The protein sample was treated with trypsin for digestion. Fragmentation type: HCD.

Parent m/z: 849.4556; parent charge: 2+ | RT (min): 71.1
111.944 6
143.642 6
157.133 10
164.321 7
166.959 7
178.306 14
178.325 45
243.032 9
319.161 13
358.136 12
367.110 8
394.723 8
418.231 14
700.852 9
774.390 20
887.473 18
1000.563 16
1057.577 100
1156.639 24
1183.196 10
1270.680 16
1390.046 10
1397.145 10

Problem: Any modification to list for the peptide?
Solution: No reportable modification.

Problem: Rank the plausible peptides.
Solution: AIDQNVGLLDAAVVDGK
How sure: firm
Other contenders: none close

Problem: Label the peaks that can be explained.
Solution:
| m/z | ion |
|---|---|
| 157.133 | a2 |
| 319.161 | y3 |
| 418.231 | y4 |
| 774.390 | y8 |
| 887.473 | y9 |
| 1000.563 | y10 |
| 1057.577 | y11 |
| 1156.639 | y12 |
| 1270.680 | y13 |

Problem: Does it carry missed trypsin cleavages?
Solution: No missed cleavages.

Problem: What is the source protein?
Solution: BY PROTMAP: gi|472585758|gb|EMS23309.1| Ras-like guanine nucleotide exchange factor [Rhodosporidium toruloides NP11] gi|647400555|emb|CDR46122.1| RHTO0S12e00694g1_1 [Rhodosporidium toruloides] (FGENESH: predicted gene_14.243, A0A0K3CQ78, Rhodotorula toruloides), residues 128 to 144.

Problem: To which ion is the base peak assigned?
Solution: m/z 1057.577 is due to y11, that is, the last 11 residues (GLLDAAVVDGK), charge 1+.